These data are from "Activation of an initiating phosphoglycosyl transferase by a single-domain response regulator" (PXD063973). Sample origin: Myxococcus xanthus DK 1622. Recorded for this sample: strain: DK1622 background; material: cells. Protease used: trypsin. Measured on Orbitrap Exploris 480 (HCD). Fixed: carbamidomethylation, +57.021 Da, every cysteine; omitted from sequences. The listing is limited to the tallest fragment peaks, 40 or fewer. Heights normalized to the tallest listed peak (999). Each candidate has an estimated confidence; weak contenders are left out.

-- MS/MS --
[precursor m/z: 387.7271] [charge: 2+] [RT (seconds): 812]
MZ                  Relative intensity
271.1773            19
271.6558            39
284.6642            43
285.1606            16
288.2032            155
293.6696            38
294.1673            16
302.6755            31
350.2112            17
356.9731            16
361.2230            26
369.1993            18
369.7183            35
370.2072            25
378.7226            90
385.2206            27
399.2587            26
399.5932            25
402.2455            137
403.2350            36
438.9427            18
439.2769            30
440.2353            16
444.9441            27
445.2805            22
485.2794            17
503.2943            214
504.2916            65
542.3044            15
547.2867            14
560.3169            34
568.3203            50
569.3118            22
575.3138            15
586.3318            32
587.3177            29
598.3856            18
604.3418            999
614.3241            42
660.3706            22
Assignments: y(5) at 604.3418, y(4) at 503.2943, y(2) at 288.2032, y(3) at 402.2455, parent-H2O²⁺ at 378.7226, y(5)-H2O²⁺ at 293.6696, y(5)-H2O at 586.3318, y(5)²⁺ at 302.6755, y(5)-NH3 at 587.3177, y(3)-NH3 at 385.2206, y(2)-NH3 at 271.1773, y(6)-H2O²⁺ at 350.2112, y(4)-H2O at 485.2794
Suggested sequence: GITTNIR
Est. probability: 0.95
Modifications: none
Formula: C32H59N11O11
Error: +0.1 ppm
Cleavages seen: 4 of 6
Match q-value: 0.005
Protein match: Propionyl-CoA carboxylase, alpha subunit (pccA, Q1DDA2)
Position in protein: 415-421
Organism: Myxococcus xanthus
Observed mass: 773.440 Da